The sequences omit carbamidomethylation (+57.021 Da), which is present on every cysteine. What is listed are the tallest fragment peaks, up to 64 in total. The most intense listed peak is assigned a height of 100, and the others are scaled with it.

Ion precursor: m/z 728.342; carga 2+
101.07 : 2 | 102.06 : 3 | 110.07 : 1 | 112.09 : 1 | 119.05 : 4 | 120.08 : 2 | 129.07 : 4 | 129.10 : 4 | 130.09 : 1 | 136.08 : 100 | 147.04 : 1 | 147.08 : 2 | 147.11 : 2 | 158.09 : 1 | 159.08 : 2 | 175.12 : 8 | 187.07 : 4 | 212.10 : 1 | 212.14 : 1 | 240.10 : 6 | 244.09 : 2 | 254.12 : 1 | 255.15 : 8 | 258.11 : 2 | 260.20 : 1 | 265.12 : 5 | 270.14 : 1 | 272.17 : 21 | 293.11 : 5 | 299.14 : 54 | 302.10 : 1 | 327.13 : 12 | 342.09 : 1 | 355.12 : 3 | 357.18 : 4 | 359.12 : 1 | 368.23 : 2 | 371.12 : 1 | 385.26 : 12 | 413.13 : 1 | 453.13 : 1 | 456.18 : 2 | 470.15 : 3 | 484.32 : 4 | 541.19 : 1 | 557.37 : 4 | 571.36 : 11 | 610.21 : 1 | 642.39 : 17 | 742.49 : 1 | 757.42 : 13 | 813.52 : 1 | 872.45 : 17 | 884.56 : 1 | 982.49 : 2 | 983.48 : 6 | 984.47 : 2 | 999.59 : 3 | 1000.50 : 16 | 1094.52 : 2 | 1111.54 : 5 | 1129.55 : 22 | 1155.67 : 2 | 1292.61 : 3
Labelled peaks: immonium Q (101.07), immonium E (102.06), immonium R-NH3 (112.09), immonium Y (136.08), y1-NH3 (158.09), internal AS (159.08), y1 (175.12), internal DA (187.07), internal EQ-H2O (240.10), internal QD (244.09), y2-NH3 (255.15), internal EQ (258.11), internal YE-CO (265.12), y2 (272.17), internal YE (293.11), a2 (299.14), internal DDA (302.10), b2 (327.13), internal QDD (359.12), y3-NH3 (368.23), y3 (385.26), b3 (456.18), y4 (484.32), y5 (571.36), y6 (642.39), y7 (757.42), y8 (872.45), y9-H2O (982.49), y9-NH3 (983.48), y9 (1000.50), y10-H2O (1111.54), y10 (1129.55), y11 (1292.61)
Potential peptides:
  YYEQDDASVLPR - very strong, 99%
Mods: none
Molecular formula: C64H94N16O23
Share of listed intensity explained: 86%
Backbone bonds with an ion: 11 of 11
Taxon: Bordetella bronchiseptica
Neutral mass: 1454.669 Da

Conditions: Taxonomy: Bordetella bronchiseptica. The proteins underwent trypsin digestion. The peptides were measured on Q Exactive.